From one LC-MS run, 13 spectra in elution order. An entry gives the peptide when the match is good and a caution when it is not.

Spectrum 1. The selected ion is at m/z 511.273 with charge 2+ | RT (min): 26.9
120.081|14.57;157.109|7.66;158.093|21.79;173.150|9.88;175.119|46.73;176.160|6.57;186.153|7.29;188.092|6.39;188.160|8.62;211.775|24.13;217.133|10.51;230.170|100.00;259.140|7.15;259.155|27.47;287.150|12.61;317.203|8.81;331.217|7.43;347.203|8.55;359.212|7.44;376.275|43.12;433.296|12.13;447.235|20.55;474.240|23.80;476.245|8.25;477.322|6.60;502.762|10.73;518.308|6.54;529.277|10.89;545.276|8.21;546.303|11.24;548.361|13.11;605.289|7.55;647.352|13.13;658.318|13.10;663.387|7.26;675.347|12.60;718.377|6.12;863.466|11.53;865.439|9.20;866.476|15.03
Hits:
  RFLEEATR: confident
Calculated monoisotopic mass: 1020.5352 Da
Observed mass: 1020.531 Da
Peak annotations:
120.081: imm(F)
157.109: y1-H2O
158.093: y1-NH3
175.119: y1
259.140: y2-NH3
287.150: b2-NH3
347.203: y3
476.245: y4
502.762: prec-NH3^2
518.308: a4
529.277: b4-NH3
546.303: b4
605.289: y5
647.352: a5
658.318: b5-NH3
675.347: b5
718.377: y6
865.439: y7

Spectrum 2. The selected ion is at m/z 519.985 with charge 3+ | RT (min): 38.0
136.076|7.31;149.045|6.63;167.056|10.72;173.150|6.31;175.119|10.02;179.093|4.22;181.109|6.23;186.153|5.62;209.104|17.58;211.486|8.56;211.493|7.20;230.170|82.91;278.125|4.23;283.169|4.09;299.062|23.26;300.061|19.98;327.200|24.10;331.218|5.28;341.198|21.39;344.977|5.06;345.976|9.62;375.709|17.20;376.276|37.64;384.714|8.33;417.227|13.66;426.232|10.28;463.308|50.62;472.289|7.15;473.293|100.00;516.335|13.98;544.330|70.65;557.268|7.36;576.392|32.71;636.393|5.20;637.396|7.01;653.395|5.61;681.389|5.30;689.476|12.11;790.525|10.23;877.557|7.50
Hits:
  K(+229.16)DAHSTLLSK(+229.16): leaning
  (+229.16)-KDAHSTLLSK(+229.16): doubtful
Same sequence; the site is what is uncertain.
Observed mass: 1556.933 Da
Peak annotations under the best match:
181.109: AH-CO internal
209.104: AH internal
230.170: whole tag
341.198: b4^2
375.709: b5-H2O^2
376.276: y1
384.714: b5^2
426.232: b6-H2O^2
463.308: y2
473.293: b2
516.335: a3
544.330: b3
576.392: y3
653.395: a4
681.389: b4
689.476: y4
790.525: y5
877.557: y6

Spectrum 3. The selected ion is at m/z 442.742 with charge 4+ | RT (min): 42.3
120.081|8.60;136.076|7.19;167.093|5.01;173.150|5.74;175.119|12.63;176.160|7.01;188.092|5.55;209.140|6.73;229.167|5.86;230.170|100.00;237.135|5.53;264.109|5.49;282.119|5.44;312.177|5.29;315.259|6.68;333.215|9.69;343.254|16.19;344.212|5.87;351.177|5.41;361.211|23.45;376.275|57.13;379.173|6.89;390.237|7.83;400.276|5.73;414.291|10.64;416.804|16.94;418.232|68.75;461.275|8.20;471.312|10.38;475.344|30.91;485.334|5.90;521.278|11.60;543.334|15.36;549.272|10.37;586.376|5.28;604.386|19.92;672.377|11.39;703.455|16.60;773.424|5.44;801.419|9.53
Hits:
  (+229.16)-MGMPSGHHVEVK(+229.16) picked at isotope +1: confident
Calculated monoisotopic mass: 1765.9373 Da
Observed mass: 1766.939 Da (M+1 peak)
Peak annotations:
209.140: HV-CO internal
230.170: whole tag
237.135: HV internal
264.109: SGH-H2O internal
282.119: SGH internal
333.215: a1
361.211: b1
376.275: y1
379.173: PSGH internal
390.237: a2
418.232: b2
475.344: y2
521.278: a3
549.272: b3
586.376: y3-H2O
604.386: y3
703.455: y4

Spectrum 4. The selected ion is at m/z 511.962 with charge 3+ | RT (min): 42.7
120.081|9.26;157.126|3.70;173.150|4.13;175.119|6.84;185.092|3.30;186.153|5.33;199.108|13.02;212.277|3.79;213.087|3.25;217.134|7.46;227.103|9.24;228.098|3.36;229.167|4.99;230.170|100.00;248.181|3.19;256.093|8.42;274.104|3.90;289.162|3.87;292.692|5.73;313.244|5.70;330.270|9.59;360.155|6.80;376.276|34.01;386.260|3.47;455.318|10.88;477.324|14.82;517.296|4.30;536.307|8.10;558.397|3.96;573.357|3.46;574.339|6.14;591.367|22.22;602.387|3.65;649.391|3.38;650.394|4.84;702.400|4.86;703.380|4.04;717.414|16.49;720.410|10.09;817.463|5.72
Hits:
  K(+229.16)PFDPENTK(+229.16): fairly confident
  (+229.16)-KPFDPENTK(+229.16): doubtful
Same sequence; the site is what is uncertain.
Calculated monoisotopic mass: 1532.8604 Da
Observed mass: 1532.864 Da
Peak annotations under the best match:
120.081: imm(F)
185.092: DP-CO internal
199.108: PE-CO internal
213.087: DP internal
227.103: PE internal
230.170: whole tag
292.692: b3-H2O^2
330.270: a1
360.155: PFD internal
376.276: y1
455.318: b2
477.324: y2
573.357: y3-H2O
574.339: y3-NH3
591.367: y3
602.387: b3
702.400: y4-H2O
703.380: y4-NH3
717.414: b4
720.410: y4
817.463: y5

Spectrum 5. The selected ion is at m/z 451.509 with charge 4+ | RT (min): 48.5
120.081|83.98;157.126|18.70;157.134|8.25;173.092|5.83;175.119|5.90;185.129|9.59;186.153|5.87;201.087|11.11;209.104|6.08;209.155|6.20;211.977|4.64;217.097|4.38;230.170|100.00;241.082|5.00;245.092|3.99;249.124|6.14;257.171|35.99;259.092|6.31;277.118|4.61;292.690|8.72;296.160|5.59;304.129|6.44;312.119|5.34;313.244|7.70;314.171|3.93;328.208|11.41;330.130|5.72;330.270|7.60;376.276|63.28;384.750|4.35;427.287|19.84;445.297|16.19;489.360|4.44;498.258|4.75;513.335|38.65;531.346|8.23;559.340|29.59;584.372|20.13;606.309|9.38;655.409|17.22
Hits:
  K(+229.16)SNFEEALAAHK(+229.16): fairly confident
Calculated monoisotopic mass: 1802.0092 Da
Observed mass: 1802.007 Da
Peak annotations:
120.081: imm(F)
157.134: AL-CO internal
173.092: EA-CO internal
185.129: AL internal
201.087: EA internal
209.104: AH internal
230.170: whole tag
241.082: EE-H2O internal
249.124: FE-CO internal
257.171: y2^2
259.092: EE internal
277.118: FE internal
292.690: y3^2
296.160: EAL-H2O internal
312.119: EEA-H2O internal
314.171: EAL internal
328.208: y4^2
330.130: EEA internal
330.270: a1
376.276: y1
384.750: y5^2
427.287: b2-H2O
445.297: b2
513.335: y2
531.346: a3
559.340: b3
584.372: y3
655.409: y4

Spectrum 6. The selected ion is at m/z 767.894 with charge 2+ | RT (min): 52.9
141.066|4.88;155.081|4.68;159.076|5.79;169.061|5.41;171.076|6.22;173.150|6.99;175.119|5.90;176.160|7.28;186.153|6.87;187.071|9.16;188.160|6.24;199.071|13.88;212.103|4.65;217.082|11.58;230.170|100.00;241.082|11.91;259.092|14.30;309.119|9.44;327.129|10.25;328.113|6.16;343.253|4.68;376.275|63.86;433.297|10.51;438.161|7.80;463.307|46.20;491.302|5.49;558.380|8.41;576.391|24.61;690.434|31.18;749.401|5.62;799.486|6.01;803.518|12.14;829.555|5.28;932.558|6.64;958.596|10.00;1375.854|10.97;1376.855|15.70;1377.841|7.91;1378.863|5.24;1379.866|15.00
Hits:
  EGASEEEINLSK(+229.16): confident
Calculated monoisotopic mass: 1533.7725 Da
Observed mass: 1533.773 Da
Peak annotations:
159.076: a2
169.061: b2-H2O
187.071: b2
199.071: SE-H2O internal
217.082: SE internal
230.170: whole tag
241.082: EE-H2O internal
259.092: EE internal
327.129: b4-H2O
376.275: y1
463.307: y2
558.380: y3-H2O
576.391: y3
690.434: y4
803.518: y5
932.558: y6

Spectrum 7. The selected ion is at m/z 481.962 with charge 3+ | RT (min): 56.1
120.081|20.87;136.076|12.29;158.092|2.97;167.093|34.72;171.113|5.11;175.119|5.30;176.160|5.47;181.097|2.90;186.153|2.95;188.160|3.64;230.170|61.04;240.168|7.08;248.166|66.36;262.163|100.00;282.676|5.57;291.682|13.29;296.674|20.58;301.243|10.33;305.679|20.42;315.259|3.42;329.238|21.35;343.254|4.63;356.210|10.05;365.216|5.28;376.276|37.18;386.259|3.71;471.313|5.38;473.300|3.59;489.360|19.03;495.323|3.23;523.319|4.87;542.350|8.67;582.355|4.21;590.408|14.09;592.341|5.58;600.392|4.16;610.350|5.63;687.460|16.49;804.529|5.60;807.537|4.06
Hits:
  (+229.16)-VH(+57.02)SFPTLK(+229.16): leaning
Observed mass: 1442.864 Da
Peak annotations:
120.081: imm(F)
230.170: whole tag
262.163: b2^2
296.674: b3-H2O^2
301.243: a1
305.679: b3^2
329.238: b1
376.276: y1
489.360: y2
495.323: a2
523.319: b2
582.355: a3
590.408: y3
592.341: b3-H2O
610.350: b3
687.460: y4

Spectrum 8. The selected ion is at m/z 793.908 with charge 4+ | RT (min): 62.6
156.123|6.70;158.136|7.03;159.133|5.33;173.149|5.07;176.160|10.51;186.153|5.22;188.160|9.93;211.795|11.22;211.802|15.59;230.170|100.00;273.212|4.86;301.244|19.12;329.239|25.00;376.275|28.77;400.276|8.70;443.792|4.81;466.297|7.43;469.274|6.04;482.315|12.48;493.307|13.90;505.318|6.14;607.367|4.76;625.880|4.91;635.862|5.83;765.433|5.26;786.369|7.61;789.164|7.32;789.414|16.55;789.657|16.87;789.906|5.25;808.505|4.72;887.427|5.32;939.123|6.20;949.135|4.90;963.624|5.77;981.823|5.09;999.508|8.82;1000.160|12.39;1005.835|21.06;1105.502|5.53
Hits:
  (+229.16)-VHTVRDEEC(+57.02)SELSMVADK(+229.16)TEK(+229.16) + a sodium ion in place of a proton (+21.982 Da) (site open): tentative
Observed mass: 3171.603 Da
Peak annotations:
230.170: whole tag
301.244: a1
329.239: b1
376.275: y1
466.297: b2
469.274: b6^2
482.315: y4^2
505.318: y2
786.369: b11^2
789.414: prec-H2O^4
789.657: prec-NH3^4
789.906: prec-NH3^4+i
963.624: y4
1105.502: b17^2

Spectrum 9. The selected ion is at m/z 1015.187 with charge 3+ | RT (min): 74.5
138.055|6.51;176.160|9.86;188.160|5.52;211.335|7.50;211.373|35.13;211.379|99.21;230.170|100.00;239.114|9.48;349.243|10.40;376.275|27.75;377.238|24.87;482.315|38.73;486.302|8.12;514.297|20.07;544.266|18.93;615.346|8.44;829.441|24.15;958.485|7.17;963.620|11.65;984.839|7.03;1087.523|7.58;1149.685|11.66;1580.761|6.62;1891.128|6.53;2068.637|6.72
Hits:
  (+229.16)-FHTVDEEC(+57.02)SELSMVADK(+229.16)TEK(+229.16) picked at isotope +1: fairly confident
Calculated monoisotopic mass: 3041.5294 Da
Observed mass: 3042.539 Da (M+1 peak)
Peak annotations:
230.170: whole tag
239.114: HT internal
349.243: a1
376.275: y1
377.238: b1
482.315: y4^2
486.302: a2
514.297: b2
544.266: b7^2
615.346: b3
829.441: b5
958.485: b6
963.620: y4
1087.523: b7
1149.685: y6

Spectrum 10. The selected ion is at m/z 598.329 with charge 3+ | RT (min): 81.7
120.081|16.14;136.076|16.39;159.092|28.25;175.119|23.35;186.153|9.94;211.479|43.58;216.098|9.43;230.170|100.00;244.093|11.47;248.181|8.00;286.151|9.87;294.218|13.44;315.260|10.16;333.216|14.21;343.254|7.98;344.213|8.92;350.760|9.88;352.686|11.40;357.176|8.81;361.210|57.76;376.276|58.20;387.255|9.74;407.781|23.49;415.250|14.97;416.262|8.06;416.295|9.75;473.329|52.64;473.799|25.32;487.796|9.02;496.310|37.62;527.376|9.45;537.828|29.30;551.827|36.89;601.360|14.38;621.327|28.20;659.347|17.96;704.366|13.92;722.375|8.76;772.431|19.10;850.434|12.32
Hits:
  (+229.16)-MPYTQAVINEIQR picked at isotope +1: confident
Calculated monoisotopic mass: 1790.9552 Da
Observed mass: 1791.965 Da (M+1 peak)
Peak annotations:
136.076: imm(Y)
175.119: y1
230.170: whole tag
286.151: y2-NH3
333.216: a1
357.176: INE internal
361.210: b1
416.262: y3
621.327: b3
659.347: y5
704.366: b4-H2O
722.375: b4
772.431: y6
850.434: b5

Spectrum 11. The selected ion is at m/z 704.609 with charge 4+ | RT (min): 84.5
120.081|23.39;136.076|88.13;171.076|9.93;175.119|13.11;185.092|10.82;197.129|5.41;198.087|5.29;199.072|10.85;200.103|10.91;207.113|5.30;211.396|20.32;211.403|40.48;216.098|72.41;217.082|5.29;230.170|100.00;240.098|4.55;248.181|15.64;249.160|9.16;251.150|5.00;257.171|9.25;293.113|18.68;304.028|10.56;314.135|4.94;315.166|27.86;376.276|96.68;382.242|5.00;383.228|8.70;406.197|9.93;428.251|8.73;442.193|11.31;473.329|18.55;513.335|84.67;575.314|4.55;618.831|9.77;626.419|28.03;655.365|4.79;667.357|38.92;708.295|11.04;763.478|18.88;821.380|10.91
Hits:
  TNVLYELAQYASEPSEQEHLHK(+229.16): fairly confident
Calculated monoisotopic mass: 2814.4027 Da
Observed mass: 2814.407 Da
Peak annotations:
136.076: imm(Y)
185.092: PS internal
198.087: b2-H2O
199.072: b2-NH3
200.103: AQ internal
216.098: b2
217.082: SE internal
230.170: whole tag
251.150: HL internal
257.171: y2^2
293.113: YE internal
314.135: SEP internal
315.166: b3
376.276: y1
382.242: y4^2
406.197: LYE internal
428.251: b4
442.193: PSEQ internal
513.335: y2
575.314: y7^2
618.831: y8^2
626.419: y3
667.357: y9^2
708.295: PSEQEH internal
763.478: y4

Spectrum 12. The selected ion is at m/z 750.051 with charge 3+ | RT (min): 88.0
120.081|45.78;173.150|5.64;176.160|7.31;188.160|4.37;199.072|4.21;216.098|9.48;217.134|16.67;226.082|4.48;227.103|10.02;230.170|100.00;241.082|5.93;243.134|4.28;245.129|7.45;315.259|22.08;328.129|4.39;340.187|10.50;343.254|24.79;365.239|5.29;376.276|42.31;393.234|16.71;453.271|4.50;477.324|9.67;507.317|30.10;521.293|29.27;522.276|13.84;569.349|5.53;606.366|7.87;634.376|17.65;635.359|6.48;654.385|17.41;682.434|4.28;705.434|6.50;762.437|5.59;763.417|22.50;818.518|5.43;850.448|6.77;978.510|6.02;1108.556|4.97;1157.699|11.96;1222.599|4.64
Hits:
  (+229.16)-YQLQ(+0.98)SQENFEPFMK(+229.16): leaning
  (+229.16)-YQ(+0.98)LQSQENFEPFMK(+229.16): doubtful
Same sequence; the site is what is uncertain.
Observed mass: 2247.131 Da
Peak annotations under the best match:
120.081: imm(F)
216.098: SQ internal
217.134: PF-CO internal
227.103: EP internal
230.170: whole tag
243.134: LQ(+0.98) internal
245.129: PF internal
365.239: a1
376.276: y1
393.234: b1
507.317: y2
521.293: b2
634.376: b3
654.385: y3
763.417: b4
850.448: b5
978.510: b6

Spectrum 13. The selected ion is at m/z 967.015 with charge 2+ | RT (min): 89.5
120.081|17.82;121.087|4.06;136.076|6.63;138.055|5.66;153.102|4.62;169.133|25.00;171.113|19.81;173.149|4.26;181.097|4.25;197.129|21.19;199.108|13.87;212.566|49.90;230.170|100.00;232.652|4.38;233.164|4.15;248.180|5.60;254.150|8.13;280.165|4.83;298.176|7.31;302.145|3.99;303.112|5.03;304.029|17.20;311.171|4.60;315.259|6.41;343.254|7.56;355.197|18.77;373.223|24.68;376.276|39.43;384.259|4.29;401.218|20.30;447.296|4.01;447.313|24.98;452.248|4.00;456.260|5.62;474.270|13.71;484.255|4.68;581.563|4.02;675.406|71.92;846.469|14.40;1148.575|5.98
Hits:
  TPVGFIGLGNMGNPMAK(+229.16): confident
Calculated monoisotopic mass: 1932.0164 Da
Observed mass: 1932.015 Da
Peak annotations:
120.081: imm(F)
169.133: PV-CO internal
171.113: a2
181.097: b2-H2O
197.129: PV internal
199.108: b2
230.170: whole tag
254.150: PVG internal
280.165: b3-H2O
298.176: b3
303.112: GNM internal
355.197: b4
376.276: y1
401.218: PVGF internal
447.313: y2
484.255: b5-H2O
675.406: y4
846.469: y6
1148.575: y9

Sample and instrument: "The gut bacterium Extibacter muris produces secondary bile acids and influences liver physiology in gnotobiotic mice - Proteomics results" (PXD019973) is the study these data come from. Sampled organism(s): Mus musculus. Mice were colonized from birth with the minimal microbiota Oligo-MM with or without Extibacter muris and fed a low-fat or high-fat diet for eight weeks. Liver proteomes were measured by TMT-labelled untargeted proteomics to assess the effect of E. muris colonization. The sample: material: liver. The protease here was trypsin. Instrument for these spectra: Q Exactive HF.